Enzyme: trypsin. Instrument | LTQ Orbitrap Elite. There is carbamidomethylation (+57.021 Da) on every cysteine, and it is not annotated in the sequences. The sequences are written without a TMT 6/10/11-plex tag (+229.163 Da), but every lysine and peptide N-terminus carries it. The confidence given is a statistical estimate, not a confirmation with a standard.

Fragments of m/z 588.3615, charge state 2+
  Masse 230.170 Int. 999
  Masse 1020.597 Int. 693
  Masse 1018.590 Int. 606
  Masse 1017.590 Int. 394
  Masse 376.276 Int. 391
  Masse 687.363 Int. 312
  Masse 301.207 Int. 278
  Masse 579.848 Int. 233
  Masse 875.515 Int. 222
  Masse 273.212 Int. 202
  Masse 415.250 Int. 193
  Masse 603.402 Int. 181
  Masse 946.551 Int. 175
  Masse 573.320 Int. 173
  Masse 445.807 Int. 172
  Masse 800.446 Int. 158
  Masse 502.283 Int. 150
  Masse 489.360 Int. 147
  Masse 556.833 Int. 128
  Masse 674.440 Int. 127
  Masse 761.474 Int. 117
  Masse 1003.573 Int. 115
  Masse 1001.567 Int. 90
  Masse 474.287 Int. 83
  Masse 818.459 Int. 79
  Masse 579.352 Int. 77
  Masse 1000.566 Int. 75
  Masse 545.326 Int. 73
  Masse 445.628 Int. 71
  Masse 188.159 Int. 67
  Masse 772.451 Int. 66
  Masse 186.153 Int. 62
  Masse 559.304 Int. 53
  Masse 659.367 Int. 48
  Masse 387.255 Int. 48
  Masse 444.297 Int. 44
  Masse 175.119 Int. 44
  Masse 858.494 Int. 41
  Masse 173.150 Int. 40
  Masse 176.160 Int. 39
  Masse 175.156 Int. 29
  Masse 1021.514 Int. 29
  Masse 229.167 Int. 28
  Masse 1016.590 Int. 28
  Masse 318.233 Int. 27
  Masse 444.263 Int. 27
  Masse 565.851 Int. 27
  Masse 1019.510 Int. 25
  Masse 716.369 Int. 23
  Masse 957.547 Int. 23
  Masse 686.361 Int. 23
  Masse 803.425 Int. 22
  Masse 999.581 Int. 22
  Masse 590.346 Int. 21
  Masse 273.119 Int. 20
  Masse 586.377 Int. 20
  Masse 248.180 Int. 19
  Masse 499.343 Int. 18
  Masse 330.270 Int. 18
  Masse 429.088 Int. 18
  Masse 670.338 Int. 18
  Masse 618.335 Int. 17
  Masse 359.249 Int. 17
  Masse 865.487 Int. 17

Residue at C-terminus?
Lysine, written K.

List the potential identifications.
ANSANLK (confidence 0.99)

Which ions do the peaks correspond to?
230.170 [whole tag], 376.276 [y1], 687.363 [b5], 301.207 [b1], 579.848 [p-NH3++], 875.515 [y6], 273.212 [a1], 415.250 [b2], 603.402 [y3], 573.320 [b4], 800.446 [b6], 502.283 [b3], 489.360 [y2], 674.440 [y4], 761.474 [y5], 474.287 [a3], 579.352 [p-H2O++], 545.326 [a4], 772.451 [a6], 659.367 [a5], 387.255 [a2], 858.494 [y6-NH3], 273.119 [int. NSA], 586.377 [y3-NH3], 670.338 [b5-NH3], 359.249 [y1-NH3]

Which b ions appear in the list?
b1, b2, b3, b4, b5 and b6.

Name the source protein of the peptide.
Glucose-6-phosphate isomerase (Gpi, Q6P6V0), residues 19 to 25.

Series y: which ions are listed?
y1, y2, y3, y4, y5 and y6.